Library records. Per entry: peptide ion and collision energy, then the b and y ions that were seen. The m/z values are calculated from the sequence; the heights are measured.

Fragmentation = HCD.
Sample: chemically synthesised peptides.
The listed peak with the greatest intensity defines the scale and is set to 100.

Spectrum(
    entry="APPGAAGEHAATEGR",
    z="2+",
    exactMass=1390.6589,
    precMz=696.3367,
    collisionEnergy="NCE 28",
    peakList=[
    (169.10, 26, "b2"),
    (232.14, 5, "y2"),
    (266.15, 1, "b3"),
    (323.17, 5, "b4"),
    (394.21, 10, "b5"),
    (465.25, 11, "b6"),
    (499.74, 1, "y10++"),
    (533.27, 2, "y5"),
    (604.30, 4, "y6"),
    (612.29, 54, "y13++"),
    (651.31, 5, "b8"),
    (660.82, 100, "y14++"),
    (741.36, 9, "y7"),
    (870.41, 2, "y8"),
    (927.43, 16, "y9"),
    (998.47, 14, "y10"),
    (1069.50, 7, "y11"),
    (1126.52, 9, "y12"),
    (1160.53, 2, "b13"),
    (1223.58, 75, "y13")
]
)

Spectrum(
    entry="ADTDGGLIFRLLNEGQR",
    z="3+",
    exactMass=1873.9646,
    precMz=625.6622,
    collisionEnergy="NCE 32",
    peakList=[
    (175.12, 5, "y1"),
    (187.07, 23, "b2"),
    (288.12, 5, "b3"),
    (360.20, 8, "y3"),
    (403.15, 3, "b4"),
    (460.17, 1, "b5"),
    (489.24, 3, "y4"),
    (493.28, 4, "y8++"),
    (517.19, 1, "b6"),
    (566.81, 24, "y9++"),
    (603.28, 10, "y5"),
    (623.36, 41, "y10++"),
    (630.27, 1, "b7"),
    (679.90, 16, "y11++"),
    (708.41, 27, "y12++"),
    (716.37, 4, "y6"),
    (736.92, 100, "y13++"),
    (794.43, 59, "y14++"),
    (829.45, 4, "y7"),
    (844.96, 52, "y15++"),
    (890.43, 2, "b9"),
    (902.47, 15, "y16++")
]
)

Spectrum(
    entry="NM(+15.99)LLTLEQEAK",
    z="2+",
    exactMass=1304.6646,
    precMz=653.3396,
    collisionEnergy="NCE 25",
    peakList=[
    (147.11, 6, "y1"),
    (218.15, 8, "y2"),
    (262.09, 100, "b2"),
    (347.19, 5, "y3"),
    (375.17, 63, "b3"),
    (409.72, 1, "y7++"),
    (466.26, 1, "y8++"),
    (475.25, 10, "y4"),
    (488.25, 21, "b4"),
    (522.80, 1, "y9++"),
    (589.30, 10, "b5"),
    (596.32, 7, "y10++"),
    (604.29, 22, "y5"),
    (702.39, 2, "b6"),
    (717.38, 26, "y6"),
    (818.43, 83, "y7"),
    (831.43, 2, "b7"),
    (931.51, 60, "y8"),
    (959.49, 1, "b8"),
    (1044.59, 57, "y9"),
    (1088.53, 1, "b9"),
    (1159.57, 1, "b10"),
    (1191.63, 1, "y10")
]
)